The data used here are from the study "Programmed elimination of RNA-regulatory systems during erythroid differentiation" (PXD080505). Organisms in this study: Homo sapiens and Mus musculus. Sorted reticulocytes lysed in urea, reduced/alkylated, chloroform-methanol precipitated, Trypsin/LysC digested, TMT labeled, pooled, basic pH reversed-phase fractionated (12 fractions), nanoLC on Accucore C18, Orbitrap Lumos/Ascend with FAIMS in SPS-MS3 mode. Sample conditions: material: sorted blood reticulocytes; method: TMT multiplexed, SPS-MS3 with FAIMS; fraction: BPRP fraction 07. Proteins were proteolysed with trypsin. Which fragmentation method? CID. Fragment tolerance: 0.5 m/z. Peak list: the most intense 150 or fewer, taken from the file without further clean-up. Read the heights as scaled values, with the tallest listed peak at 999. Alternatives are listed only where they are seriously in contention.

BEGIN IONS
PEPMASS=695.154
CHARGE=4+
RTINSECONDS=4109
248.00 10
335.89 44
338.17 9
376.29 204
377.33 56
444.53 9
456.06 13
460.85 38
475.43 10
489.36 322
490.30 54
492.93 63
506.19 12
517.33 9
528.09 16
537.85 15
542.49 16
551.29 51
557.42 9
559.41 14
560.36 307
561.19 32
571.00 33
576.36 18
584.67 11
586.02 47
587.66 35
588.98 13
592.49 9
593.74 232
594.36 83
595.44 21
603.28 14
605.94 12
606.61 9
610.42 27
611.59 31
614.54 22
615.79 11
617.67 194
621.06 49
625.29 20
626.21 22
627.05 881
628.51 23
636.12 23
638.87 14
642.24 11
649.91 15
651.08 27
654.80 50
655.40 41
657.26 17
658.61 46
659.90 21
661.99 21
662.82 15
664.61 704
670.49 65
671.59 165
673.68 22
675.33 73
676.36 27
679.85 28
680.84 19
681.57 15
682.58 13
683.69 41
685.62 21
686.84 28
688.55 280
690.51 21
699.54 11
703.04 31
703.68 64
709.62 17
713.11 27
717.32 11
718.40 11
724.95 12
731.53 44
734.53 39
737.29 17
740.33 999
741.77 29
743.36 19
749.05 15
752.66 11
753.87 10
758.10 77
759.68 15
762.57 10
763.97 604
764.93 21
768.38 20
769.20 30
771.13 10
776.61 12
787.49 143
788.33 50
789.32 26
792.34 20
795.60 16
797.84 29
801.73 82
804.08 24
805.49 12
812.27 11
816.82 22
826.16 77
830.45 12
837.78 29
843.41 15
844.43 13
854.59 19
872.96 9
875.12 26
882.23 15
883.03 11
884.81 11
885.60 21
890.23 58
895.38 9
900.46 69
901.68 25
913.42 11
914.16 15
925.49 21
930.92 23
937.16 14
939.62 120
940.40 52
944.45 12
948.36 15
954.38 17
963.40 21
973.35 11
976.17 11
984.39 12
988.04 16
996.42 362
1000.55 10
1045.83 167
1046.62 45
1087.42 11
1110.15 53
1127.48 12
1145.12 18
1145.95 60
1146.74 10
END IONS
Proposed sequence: [TMT6plex]-RIVITGDADIDHDQVLVQAIK[TMT6plex] - 0.99
PTMs: a TMT 6/10/11-plex tag on the N-terminus and a TMT 6/10/11-plex tag on K21
Molecular formula: C117[13C]8H211N31[15N]2O37
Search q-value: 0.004
Order not shown by the fragments: R1-Q14
Interpreted peaks: 376.29 = y1 | 489.36 = y2 | 560.36 = y3 | 688.55 = y4 | 787.49 = y5 | 593.74 = b14^3+ | 939.62 = b15^2+ | 627.05 = b15^3+ | 996.42 = b16^2+ | 664.61 = b16^3+ | 1045.83 = b17^2+ | 740.33 = b18^3+ | 763.97 = b19^3+ | 801.73 = b20^3+ | 377.33 = y1 isotope | 490.30 = y2 isotope | 561.19 = y3 isotope | 788.33 = y5 isotope